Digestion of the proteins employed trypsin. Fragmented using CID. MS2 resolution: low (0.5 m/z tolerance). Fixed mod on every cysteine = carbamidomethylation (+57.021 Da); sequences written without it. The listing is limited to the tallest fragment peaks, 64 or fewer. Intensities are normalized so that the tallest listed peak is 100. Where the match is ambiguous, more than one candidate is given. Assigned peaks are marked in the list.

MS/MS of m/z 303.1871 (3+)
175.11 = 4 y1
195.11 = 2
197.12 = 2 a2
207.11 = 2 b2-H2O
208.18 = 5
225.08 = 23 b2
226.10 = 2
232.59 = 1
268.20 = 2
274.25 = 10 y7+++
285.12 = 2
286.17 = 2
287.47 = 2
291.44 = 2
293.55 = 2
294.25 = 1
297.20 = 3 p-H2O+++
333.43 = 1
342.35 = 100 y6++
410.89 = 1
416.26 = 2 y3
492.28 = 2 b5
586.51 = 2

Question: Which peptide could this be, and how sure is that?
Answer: SHPGLLKR (confident, 99%)